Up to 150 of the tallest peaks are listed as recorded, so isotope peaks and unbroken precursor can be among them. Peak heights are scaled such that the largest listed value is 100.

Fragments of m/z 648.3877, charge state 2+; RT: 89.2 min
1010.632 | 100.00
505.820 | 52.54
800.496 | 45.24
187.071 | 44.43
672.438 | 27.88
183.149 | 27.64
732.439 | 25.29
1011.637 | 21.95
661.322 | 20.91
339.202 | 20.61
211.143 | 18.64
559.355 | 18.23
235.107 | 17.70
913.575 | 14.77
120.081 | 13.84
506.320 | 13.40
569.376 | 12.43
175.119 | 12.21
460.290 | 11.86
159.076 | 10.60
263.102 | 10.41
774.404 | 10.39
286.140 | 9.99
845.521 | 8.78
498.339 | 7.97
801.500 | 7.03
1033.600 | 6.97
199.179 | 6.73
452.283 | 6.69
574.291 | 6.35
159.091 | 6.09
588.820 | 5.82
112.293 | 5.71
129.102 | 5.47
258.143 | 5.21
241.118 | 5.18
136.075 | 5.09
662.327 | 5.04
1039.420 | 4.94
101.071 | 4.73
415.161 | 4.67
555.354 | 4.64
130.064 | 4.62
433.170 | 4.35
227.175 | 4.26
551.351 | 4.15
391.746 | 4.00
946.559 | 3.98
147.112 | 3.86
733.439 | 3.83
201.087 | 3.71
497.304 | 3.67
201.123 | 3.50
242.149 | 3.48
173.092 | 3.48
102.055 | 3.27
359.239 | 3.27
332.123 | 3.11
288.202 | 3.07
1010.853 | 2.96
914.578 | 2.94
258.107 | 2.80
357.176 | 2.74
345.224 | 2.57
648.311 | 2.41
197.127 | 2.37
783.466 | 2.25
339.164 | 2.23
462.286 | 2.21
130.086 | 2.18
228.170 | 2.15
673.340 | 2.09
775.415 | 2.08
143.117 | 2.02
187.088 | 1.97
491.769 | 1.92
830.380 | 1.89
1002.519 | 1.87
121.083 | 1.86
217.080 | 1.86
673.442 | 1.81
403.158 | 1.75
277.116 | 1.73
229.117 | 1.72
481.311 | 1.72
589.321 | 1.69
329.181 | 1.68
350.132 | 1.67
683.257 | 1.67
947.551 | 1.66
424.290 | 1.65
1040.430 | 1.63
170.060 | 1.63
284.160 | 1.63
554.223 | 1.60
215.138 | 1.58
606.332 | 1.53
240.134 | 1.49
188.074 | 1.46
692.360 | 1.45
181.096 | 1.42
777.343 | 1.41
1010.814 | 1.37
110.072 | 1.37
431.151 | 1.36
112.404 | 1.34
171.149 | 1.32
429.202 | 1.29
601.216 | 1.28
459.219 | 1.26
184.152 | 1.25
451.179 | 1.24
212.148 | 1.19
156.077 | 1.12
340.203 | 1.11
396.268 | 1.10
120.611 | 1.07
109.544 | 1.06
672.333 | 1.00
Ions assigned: 175.12 = y1; 288.20 = y2; 359.24 = y3; 460.29 = y4; 559.36 = y5; 672.44 = y6; 800.50 = y7; 913.58 = y8; 1010.63 = y9; 505.82 = y9^2; 555.35 = y10^2; 187.07 = b2; 286.14 = b3; 783.47 = y7-17; 391.75 = y7-18^2; 497.30 = y9-17^2; 159.08 = a2; 258.14 = a3; 173.09 = int TA; 183.15 = int PL-28; 197.13 = int VP; 201.12 = int VT; 211.14 = int PL; 242.15 = int LQ; 339.20 = int PLQ; 452.28 = int PLQL; 551.35 = int PLQLV; 101.07 = Q immonium; 184.15 = int PL-28 isotope; 188.07 = b2 isotope; 212.15 = int PL isotope; 340.20 = int PLQ isotope; 506.32 = y9^2 isotope; 673.44 = y6 isotope; 801.50 = y7 isotope; 914.58 = y8 isotope; 1011.64 = y9 isotope
Suggested sequence: DAVPLQLVTALR
Assignment confidence: 99%
Calculated monoisotopic mass: 1294.7609 Da | Mass error: -0.0 ppm | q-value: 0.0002 | Neutral mass: 1294.761 Da

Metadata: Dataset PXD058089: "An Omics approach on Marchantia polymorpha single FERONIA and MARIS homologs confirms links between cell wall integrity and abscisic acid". The sample is from Marchantia polymorpha. Recorded for this sample: run type: fraction series; material: thallus with rhizoids; pooled conditions: Tak-1, Tak-2, Mpfer-1, Mpmri-1; extract: strong cation exchange fractionation; fraction: SCX fraction 6. Proteolysis: trypsin. MS/MS on Q Exactive Plus, fragmentation by HCD.